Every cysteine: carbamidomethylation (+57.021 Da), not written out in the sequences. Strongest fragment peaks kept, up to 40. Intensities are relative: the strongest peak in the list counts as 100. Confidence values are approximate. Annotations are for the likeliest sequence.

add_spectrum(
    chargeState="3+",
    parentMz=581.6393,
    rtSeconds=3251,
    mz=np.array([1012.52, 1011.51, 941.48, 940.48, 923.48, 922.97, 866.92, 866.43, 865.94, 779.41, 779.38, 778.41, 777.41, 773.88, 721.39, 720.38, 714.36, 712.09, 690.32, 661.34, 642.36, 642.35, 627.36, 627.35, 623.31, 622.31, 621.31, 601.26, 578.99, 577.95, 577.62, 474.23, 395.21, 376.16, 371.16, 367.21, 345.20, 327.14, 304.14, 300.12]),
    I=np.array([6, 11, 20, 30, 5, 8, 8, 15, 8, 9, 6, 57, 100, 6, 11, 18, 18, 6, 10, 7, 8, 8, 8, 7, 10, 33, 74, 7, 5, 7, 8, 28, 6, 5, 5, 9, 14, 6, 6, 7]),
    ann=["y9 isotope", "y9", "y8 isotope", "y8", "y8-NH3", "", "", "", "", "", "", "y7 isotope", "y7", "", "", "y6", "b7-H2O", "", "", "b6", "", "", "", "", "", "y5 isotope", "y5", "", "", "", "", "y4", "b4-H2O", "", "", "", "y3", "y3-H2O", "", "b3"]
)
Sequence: EVAIFTAAYGVFEVAR
Probability: 99%
Alternative assignments: none found
Modifications: none | Chemical formula: C82H123N19O23 | Precursor error: -4.5 ppm | Explained intensity: 71% | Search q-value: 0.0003 | Neutral mass: 1741.896 Da | Order not shown by the fragments: E1-A3, I4-T6, V14-R16

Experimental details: Sample origin: Euglena gracilis. Sample details: strain: NIES-48; material: cells; treatment: anaerobic (sealed, dark, no shaking, 2 days); medium: nitrogen-free modified Cramer-Myers medium pH 3.5; extract: K-epsilon-GG ubiquitin remnant peptide enrichment; method: timsTOF HT, 60 min gradient, DDA. Digestion was done with trypsin. The fragment scans are low resolution (about ±0.5 m/z).